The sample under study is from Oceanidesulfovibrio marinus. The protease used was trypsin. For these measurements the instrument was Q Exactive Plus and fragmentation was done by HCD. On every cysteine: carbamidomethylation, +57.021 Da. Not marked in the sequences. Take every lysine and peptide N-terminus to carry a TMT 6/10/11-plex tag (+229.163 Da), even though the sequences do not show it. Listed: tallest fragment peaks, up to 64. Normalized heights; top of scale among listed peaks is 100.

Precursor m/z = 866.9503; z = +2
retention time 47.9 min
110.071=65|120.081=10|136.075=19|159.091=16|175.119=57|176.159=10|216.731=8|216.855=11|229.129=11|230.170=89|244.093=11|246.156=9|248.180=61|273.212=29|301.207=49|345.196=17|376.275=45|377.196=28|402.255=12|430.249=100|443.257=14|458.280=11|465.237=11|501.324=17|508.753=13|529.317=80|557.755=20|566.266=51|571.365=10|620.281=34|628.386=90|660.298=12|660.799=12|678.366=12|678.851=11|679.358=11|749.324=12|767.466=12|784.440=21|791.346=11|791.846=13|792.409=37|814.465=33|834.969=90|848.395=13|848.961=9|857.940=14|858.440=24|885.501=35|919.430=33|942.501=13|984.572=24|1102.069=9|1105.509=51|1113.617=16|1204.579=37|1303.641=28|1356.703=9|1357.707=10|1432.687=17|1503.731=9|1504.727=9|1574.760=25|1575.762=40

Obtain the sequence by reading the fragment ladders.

Taking the precursor at m/z 866.9503 with its charge of 2+, we get a neutral mass of 1731.886 Da.

y series read C-terminus first; origin at water plus a proton (19.018):
y1 175.119: +156.101 = R
y2 246.156: +71.037 = A
y3 377.196: +131.040 = M
y5 620.281: +243.085 = a gap that may be D + Q, or E + N, or G + W (this step gives no order)
y6 749.324: +129.043 = E
y7 848.395: +99.071 = V
y8 919.430: +71.035 = A
y9 1105.509: +186.079 = W
y10 1204.579: +99.070 = V
y11 1303.641: +99.062 = V
y12 1432.687: +129.046 = E
Step from the final y ion to the whole peptide (MH+): 300.21 = A with the terminal +229.16

Reading the b ions from the N-terminus, with a proton (1.007) as the start:
b1 301.207: +300.200 = A with the terminal +229.16
b2 430.249: +129.042 = E
b3 529.317: +99.068 = V
b4 628.386: +99.069 = V
b5 814.465: +186.079 = W
b6 885.501: +71.036 = A
b7 984.572: +99.071 = V
b8 1113.617: +129.045 = E
b10 1356.703: +243.086 = a gap that may be D + Q, or E + N, or G + W (this step gives no order)
What is left from the last b ion to MH+ less water: 358.18 = unidentified residues

That gives AEVVWAVE{243.086}MAR; these steps do not settle the rest.

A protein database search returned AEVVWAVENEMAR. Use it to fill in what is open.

NE weighs 243.086, for the gap of 243.086.
Its calculated mass is 1731.882 Da, and the precursor gives 1731.886.

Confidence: 99%
Explained peaks:
ion	m/z
imm(W)	159.09
y1	175.12
y2-NH3	229.13
intact tag	230.17
int EN	244.09
y2	246.16
a1	273.21
b1	301.21
y3	377.20
a2	402.26
b2	430.25
a3	501.32
b3	529.32
y5	620.28
b4	628.39
y6	749.32
b5	814.47
y7	848.40
prec-H2O^2+	857.94
prec-NH3^2+	858.44
b6	885.50
y8	919.43
b7	984.57
y9	1105.51
b8	1113.62
y10	1204.58
y11	1303.64
b10	1356.70
b10 iso1	1357.71
y12	1432.69